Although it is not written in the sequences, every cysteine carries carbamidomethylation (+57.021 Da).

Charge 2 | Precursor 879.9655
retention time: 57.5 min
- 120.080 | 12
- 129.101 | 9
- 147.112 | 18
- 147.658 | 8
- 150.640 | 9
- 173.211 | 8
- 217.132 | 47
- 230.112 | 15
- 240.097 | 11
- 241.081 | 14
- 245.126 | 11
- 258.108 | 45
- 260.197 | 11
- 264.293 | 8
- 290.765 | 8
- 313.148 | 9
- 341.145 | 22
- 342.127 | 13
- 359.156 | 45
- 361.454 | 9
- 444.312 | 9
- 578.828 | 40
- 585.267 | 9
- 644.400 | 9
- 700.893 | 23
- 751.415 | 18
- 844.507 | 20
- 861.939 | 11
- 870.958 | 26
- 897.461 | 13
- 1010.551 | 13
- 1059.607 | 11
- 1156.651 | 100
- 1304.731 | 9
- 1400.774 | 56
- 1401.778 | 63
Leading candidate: QETPFPSQSIAEALIK - 0.99
Precursor error: -2.0 ppm; Explained intensity: 88%; Organism: Caenorhabditis elegans; Termini: one end was not made by the enzyme; Order taken from the database: Q1-E2, P4-F5, S7-Q8, S9-I10, A11-E12, A13-L14
Labelled peaks:
- imm F, 120.080
- y1-H2O, 129.101
- y1, 147.112
- int(PF-CO), 217.132
- a2, 230.112
- b2-H2O, 240.097
- b2-NH3, 241.081
- int(PF), 245.126
- b2, 258.108
- y2, 260.197
- int(PSQ), 313.148
- b3-H2O, 341.145
- b3-NH3, 342.127
- b3, 359.156
- y4, 444.312
- y11^2, 578.828
- b5-H2O, 585.267
- y6, 644.400
- y13^2, 700.893
- y14^2, 751.415
- y8, 844.507
- p-H2O^2, 870.958
- y10, 1059.607
- y11, 1156.651
- y13, 1400.774
- y13 13C, 1401.778

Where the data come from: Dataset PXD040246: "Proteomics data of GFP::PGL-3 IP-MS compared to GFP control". The analysed material came from Caenorhabditis elegans. Recorded for this sample: material: embryos; treatment: heat stress (26 °C); extract: GFP-Trap immunoprecipitation. The peptides come from proteins digested with trypsin. Acquired on Orbitrap Exploris 480 with HCD.